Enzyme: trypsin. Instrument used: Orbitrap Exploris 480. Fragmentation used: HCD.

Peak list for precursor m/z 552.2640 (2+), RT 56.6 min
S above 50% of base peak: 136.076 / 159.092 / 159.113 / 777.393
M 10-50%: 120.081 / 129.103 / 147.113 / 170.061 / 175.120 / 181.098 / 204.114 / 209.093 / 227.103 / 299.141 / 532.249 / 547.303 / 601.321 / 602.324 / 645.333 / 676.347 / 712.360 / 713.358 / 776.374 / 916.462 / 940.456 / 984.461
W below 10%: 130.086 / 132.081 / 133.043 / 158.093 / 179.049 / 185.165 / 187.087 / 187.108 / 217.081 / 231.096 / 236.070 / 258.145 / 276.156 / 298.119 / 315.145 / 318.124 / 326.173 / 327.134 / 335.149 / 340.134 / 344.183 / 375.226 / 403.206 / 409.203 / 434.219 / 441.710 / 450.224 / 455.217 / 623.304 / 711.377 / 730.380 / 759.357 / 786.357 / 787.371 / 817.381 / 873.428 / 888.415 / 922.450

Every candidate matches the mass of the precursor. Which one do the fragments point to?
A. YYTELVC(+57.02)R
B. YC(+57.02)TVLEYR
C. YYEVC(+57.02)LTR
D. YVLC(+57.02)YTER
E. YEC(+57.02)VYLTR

Answer: A
The counts of b and y ions that match are 8 for A, 2 for B, 4 for C, 2 for D and 2 for E.

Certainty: 99%
Peak labels:
- 175.120: y1
- 335.149: y2
- 434.219: y3
- 547.303: y4
- 676.347: y5
- 777.393: y6
- 940.456: y7
- 327.134: b2
- 158.093: y1-NH3
- 318.124: y2-NH3
- 922.450: y7-H2O
- 299.141: a2
- 326.173: int(TEL-H2O)
- 344.183: int(TEL)
- 133.043: C(cam) immonium
- 136.076: Y immonium